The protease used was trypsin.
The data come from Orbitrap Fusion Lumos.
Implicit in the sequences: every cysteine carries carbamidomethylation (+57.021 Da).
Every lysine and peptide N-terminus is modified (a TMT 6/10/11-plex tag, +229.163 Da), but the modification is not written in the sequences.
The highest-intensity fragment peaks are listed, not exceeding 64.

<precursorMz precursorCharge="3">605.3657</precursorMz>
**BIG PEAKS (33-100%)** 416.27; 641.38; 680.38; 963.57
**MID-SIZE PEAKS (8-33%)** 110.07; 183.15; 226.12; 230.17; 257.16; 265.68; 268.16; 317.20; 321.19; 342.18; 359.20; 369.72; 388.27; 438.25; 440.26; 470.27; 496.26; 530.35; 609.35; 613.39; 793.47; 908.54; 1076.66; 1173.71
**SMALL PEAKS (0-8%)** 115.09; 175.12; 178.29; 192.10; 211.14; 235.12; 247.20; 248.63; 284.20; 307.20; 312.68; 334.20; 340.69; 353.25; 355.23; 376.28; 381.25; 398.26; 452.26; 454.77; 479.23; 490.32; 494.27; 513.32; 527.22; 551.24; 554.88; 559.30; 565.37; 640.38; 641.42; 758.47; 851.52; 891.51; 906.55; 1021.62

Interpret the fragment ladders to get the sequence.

The precursor ion at m/z 605.3657 carries charge 3+, so its neutral mass is 1813.075 Da.

y-ion series, C-terminus onward, starting at 19.018 (water plus a proton):
y1 175.12: +156.10 = R
y3 359.20: +184.08 = a gap consistent with P + S
y4 496.26: +137.06 = H
y5 609.35: +113.09 = L/I
y6 680.38: +71.03 = A
y7 793.47: +113.09 = L/I
y8 906.55: +113.08 = L/I
y9 963.57: +57.02 = G
y10 1076.66: +113.09 = L/I
y11 1173.71: +97.05 = P
Delta (MH+ - last y): 640.37 = residues not identified by this step

Starting from a proton (1.007), the b series reads from the N-terminus:
b1 317.20: +316.19 = S with the terminal +229.16
b2 416.27: +99.07 = V
b3 513.32: +97.05 = P
b4 641.38: +128.06 = Q
b6 851.52: +210.14 = a gap consistent with L/I + P
b7 908.54: +57.02 = G
b8 1021.62: +113.08 = L/I

Combined: SVPQPLGLLALH[184.08 Da]R. These steps give only the mass of each gap. L is written for L/I.

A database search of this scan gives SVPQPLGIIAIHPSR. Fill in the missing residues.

PS accounts for the 184.08 gap (calc. 184.085).
The peptide's calculated mass is 1813.078 Da.

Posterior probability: 99%
Identified fragments: [(641.38, "b4"), (416.27, "b2"), (963.57, "y9"), (680.38, "y6"), (793.47, "y7"), (908.54, "b7"), (359.20, "y3"), (268.16, "PLG internal"), (496.26, "y4"), (609.35, "y5"), (1173.71, "y11"), (613.39, "a4"), (230.17, "whole tag"), (183.15, "PL-CO internal"), (388.27, "a2"), (1076.66, "y10"), (226.12, "PQ internal"), (342.18, "y3-NH3"), (317.20, "b1"), (110.07, "imm H"), (906.55, "y8"), (1021.62, "b8"), (235.12, "HP internal"), (355.23, "GIIA internal"), (175.12, "y1"), (381.25, "PLGI internal"), (211.14, "PL internal"), (284.20, "LGI internal"), (513.32, "b3"), (248.63, "y4^2"), (891.51, "b7-NH3"), (565.37, "PLGIIA internal"), (398.26, "b2-H2O"), (340.69, "y6^2"), (479.23, "y4-NH3"), (851.52, "b6")]